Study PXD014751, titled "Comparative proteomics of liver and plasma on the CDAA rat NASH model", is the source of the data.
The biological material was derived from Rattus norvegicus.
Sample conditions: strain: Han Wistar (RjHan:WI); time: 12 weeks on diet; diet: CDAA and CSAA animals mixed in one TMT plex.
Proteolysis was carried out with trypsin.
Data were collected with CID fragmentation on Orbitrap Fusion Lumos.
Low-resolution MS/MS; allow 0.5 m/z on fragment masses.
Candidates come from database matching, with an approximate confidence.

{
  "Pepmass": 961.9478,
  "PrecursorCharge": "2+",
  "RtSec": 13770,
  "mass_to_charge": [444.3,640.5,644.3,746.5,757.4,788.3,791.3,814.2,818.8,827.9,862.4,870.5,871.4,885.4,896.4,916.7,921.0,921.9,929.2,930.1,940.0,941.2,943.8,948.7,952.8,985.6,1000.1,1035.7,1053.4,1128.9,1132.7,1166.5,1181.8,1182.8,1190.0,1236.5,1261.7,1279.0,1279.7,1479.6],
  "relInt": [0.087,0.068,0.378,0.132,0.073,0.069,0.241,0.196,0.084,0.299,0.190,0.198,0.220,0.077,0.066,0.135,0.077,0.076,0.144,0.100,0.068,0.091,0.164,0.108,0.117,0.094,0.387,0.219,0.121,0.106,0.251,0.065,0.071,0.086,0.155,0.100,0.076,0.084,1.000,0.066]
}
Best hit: (+229.16)-LTPSELDM(+15.99)FPDYSY
Match confidence: 90%
Modified residues: a TMT 6/10/11-plex tag on the N-terminus and oxidation on M8; Molecular formula: C85[13C]4H128N15[15N]O29S; Share of listed intensity explained: 44%; Bonds covered: 6 of 13; Taxon: Rattus norvegicus; Termini: one end was not made by the enzyme
Assignments: y5 644.3 | y6 791.3 | y8 1053.4 | y9 1166.5 | y12 1479.6 | b2 444.3 | b5 757.4 | b6 870.5 | b7 985.6 | b8 1132.7 | b9 1279.7 | b9-H2O 1261.7 | parent-H2O 2+ 952.8